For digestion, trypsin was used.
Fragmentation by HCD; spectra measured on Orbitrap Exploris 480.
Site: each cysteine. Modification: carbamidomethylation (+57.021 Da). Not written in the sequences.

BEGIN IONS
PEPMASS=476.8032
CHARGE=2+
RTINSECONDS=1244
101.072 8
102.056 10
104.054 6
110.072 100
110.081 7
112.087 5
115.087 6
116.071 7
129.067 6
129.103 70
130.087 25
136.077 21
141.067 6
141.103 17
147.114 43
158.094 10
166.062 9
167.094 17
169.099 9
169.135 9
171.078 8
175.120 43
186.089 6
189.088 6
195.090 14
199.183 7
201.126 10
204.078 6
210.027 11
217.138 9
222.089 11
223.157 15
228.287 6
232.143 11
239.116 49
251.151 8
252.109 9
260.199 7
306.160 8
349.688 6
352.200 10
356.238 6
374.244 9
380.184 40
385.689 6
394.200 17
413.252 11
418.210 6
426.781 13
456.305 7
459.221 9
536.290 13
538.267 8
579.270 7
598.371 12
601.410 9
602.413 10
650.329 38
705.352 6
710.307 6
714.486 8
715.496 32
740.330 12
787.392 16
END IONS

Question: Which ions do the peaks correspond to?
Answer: 147.114 y1 +K; 260.199 y2 +L; 374.244 y3 +N; 601.410 y5 +VK; 714.486 y6 +I; 239.116 b2 +TH; 352.200 b3 +I; 129.103 y1-H2O; 130.087 y1-NH3; 110.072 H immonium

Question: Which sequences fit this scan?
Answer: {"THIVKNLK": "98%"}

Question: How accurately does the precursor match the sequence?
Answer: The calculated value is m/z 476.8006, and the resulting error is +5.6 ppm.

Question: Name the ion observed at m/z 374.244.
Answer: For m/z 374.244, the assignment is y3: the last 3 residues (NLK), charge 1+.

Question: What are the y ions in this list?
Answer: y1, y2, y3, y5 and y6.

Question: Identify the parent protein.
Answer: Vitellogenin (VG, Q27309), residues 669 to 676; number of other genes with the same peptide: 1.